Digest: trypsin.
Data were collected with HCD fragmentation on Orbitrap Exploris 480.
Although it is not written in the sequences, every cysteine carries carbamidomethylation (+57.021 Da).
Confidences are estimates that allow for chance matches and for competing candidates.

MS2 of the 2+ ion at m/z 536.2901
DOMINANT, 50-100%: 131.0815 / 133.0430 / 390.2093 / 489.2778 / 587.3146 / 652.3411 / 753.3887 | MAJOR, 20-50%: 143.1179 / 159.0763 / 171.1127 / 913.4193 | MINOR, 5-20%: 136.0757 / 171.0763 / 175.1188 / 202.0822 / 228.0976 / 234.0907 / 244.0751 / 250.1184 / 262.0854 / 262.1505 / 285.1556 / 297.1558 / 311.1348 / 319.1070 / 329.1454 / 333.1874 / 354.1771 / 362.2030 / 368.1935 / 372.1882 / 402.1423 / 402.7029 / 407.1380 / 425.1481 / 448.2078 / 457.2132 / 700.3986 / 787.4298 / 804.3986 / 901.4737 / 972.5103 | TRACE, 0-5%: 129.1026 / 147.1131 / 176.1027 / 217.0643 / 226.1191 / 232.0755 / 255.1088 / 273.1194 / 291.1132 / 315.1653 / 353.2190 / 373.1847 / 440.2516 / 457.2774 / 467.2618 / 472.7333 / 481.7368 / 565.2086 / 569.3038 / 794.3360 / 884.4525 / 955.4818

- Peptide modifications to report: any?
  No reportable modification.

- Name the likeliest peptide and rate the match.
  VANSIPQAGSK
How sure: 0.99
Runners-up: nothing close

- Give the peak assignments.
  129.1026: y1-18
143.1179: a2
147.1131: y1
171.1127: b2
255.1088: int(ANS-18)
273.1194: int(ANS)
285.1556: b3
297.1558: int(PQA)
315.1653: int(NSI)
354.1771: b4-18
362.2030: y4
372.1882: b4
467.2618: b5-18
569.3038: y6-18
587.3146: y6
700.3986: y7
787.4298: y8
884.4525: y9-17
901.4737: y9
955.4818: y10-17
972.5103: y10

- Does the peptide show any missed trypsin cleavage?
  No missed sites.

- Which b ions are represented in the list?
  b2, b3 and b4.